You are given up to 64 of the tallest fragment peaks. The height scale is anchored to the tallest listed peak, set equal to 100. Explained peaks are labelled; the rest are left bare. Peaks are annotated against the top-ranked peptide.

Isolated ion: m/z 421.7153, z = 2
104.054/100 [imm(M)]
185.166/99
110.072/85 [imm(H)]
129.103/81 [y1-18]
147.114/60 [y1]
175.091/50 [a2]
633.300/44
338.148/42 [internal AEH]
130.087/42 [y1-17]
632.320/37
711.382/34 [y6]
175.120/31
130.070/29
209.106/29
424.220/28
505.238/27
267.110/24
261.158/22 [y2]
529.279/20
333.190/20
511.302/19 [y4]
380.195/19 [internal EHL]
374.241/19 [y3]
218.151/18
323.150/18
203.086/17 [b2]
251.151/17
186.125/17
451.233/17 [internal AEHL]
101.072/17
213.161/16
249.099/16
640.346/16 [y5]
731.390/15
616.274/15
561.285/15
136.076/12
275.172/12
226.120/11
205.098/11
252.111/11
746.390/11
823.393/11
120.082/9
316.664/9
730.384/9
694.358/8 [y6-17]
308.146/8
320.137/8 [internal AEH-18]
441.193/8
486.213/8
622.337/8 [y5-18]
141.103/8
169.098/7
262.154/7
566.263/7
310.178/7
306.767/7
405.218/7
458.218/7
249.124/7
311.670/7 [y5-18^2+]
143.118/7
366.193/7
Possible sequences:
1. MAEHLNK	confident, 99%
Modified residues: none | Formula: C35H59N11O11S | Calculated mass: 841.4116 Da | Protein: Mitochondrial 54S ribosomal protein YmL40 (MRPL40, Q5A6S0) | Residues: 280-286 | Species: Candida albicans | Measured neutral mass: 841.416 Da | Residues whose order the peaks leave open: none

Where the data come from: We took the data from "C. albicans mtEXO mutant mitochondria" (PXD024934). The biological source of the sample is Candida albicans. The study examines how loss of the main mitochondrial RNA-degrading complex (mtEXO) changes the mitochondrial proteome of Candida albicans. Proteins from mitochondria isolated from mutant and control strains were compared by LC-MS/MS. Experimental condition: material: isolated mitochondria; extract: FASP trypsin digest. Proteins were cut into peptides with trypsin. Fragmentation was carried out by HCD, with LTQ Orbitrap Elite as the instrument.